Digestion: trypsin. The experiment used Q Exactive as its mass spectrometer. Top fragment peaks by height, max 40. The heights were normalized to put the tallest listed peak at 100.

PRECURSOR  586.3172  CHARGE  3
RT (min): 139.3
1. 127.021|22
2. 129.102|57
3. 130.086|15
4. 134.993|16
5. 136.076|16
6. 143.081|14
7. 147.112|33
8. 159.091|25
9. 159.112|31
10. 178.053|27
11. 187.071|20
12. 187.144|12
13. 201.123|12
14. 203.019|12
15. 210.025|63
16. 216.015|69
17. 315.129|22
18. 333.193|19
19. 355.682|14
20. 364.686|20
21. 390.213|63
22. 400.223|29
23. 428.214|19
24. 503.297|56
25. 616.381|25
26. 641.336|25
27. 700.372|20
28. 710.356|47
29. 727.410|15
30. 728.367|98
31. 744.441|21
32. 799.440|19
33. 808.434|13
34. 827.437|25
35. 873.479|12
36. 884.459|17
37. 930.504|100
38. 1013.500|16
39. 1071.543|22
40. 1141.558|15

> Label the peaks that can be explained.
129.102 (y1-H2O), 130.086 (y1-NH3), 143.081 (b2), 147.112 (y1), 159.091 (imm(W)), 187.071 (internal-GE), 315.129 (internal-GEQ), 333.193 (y2), 355.682 (b7-H2O^2+), 364.686 (b7^2+), 390.213 (y3), 428.214 (internal-GEQI), 503.297 (y4), 616.381 (y5), 641.336 (b6), 700.372 (a7), 710.356 (b7-H2O), 727.410 (y6-NH3), 728.367 (b7), 744.441 (y6), 799.440 (a8), 827.437 (b8), 873.479 (y7), 884.459 (b9), 930.504 (y8), 1013.500 (b10), 1141.558 (b11)

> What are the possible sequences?
AAERVNSVGEQILGWK
Confidence in the match: 0.99
Also possible: none

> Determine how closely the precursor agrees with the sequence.
Error +1.7 ppm vs. calculated m/z 586.3162.

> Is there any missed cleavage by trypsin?
The missed-cleavage count is 1, with no cut after R4.

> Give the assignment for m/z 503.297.
Ion: y4. m/z: 503.297. Corresponds to the last 4 residues (LGWK), charge 1+.

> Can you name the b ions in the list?
b2, b6, b7, b8, b9, b10 and b11.